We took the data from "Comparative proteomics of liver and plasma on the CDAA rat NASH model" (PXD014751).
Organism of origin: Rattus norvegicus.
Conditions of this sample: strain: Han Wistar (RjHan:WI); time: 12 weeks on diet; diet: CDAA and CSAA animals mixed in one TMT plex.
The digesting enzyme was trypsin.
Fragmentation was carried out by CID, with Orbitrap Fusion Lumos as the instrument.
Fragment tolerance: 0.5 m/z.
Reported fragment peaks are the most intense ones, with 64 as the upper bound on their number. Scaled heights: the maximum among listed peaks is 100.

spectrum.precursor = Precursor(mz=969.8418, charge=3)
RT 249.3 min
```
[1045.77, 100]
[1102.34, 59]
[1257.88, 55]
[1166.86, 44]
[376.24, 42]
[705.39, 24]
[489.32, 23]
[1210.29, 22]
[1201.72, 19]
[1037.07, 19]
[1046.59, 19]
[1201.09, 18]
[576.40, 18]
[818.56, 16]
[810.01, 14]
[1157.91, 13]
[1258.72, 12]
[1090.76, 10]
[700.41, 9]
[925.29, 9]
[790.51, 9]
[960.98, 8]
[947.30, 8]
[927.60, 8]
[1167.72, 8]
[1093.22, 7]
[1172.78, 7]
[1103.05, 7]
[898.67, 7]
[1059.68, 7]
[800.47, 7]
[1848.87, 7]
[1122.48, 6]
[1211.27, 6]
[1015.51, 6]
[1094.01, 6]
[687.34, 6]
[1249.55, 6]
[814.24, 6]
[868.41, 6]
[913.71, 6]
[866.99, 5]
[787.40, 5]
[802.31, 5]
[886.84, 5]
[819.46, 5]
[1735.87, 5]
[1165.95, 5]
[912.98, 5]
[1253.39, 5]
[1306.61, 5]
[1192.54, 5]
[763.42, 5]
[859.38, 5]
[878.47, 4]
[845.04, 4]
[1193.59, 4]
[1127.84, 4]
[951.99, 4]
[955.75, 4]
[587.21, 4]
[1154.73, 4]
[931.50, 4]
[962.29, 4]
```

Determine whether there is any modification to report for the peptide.
Yes, it bears a TMT 6/10/11-plex tag on the N-terminus, carbamidomethylation on C8 and a TMT 6/10/11-plex tag on K22.

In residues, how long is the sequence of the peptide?
22 residues.

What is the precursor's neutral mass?
2906.504 Da, obtained as 3 × (m/z − 1.00728).

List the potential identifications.
(tmt)-ELDLSNNC(cam)MGDTGVLQLLESLK(tmt), probability 99%

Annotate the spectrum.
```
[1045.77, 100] [b17++]
[1102.34, 59] [b18++]
[1257.88, 55] [b21-H2O++]
[1166.86, 44] [b19++]
[376.24, 42] [y1]
[705.39, 24] [y4]
[489.32, 23] [y2]
[1210.29, 22] [b20++ or y20-NH3++]
[1201.72, 19] [?]
[1037.07, 19] [?]
[1046.59, 19] [?]
[1201.09, 18] [b20-H2O++]
[576.40, 18] [y3]
[818.56, 16] [y5]
[810.01, 14] [b13-H2O++]
[1157.91, 13] [b19-H2O++ or b19-NH3++]
[1258.72, 12] [?]
[1090.76, 10] [?]
[700.41, 9] [b4]
[925.29, 9] [b15++]
[790.51, 9] [b12++]
[960.98, 8] [?]
[947.30, 8] [?]
[927.60, 8] [?]
[1167.72, 8] [?]
[1093.22, 7] [b18-H2O++]
[1172.78, 7] [y8]
[1103.05, 7] [?]
[898.67, 7] [?]
[1059.68, 7] [y7]
[800.47, 7] [y5-H2O]
[1848.87, 7] [b15]
[1122.48, 6] [?]
[1211.27, 6] [?]
[1015.51, 6] [b7]
[1094.01, 6] [?]
[687.34, 6] [y4-H2O]
[1249.55, 6] [?]
[814.24, 6] [?]
[868.41, 6] [b14++]
[913.71, 6] [?]
[866.99, 5] [y14++]
[787.40, 5] [b5]
[802.31, 5] [?]
[886.84, 5] [?]
[819.46, 5] [y5 iso1]
[1735.87, 5] [b14]
[1165.95, 5] [?]
[912.98, 5] [?]
[1253.39, 5] [?]
[1306.61, 5] [b9]
[1192.54, 5] [?]
[763.42, 5] [?]
[859.38, 5] [b14-H2O++]
[878.47, 4] [?]
[845.04, 4] [?]
[1193.59, 4] [?]
[1127.84, 4] [?]
[951.99, 4] [?]
[955.75, 4] [?]
[587.21, 4] [?]
[1154.73, 4] [y8-H2O]
[931.50, 4] [y6]
[962.29, 4] [?]
```

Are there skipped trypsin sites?
Zero missed sites.

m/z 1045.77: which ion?
That's b17++ at m/z 1045.77, in other words the first 17 residues (ELDLSNNCMGDTGVLQL), charge 2+.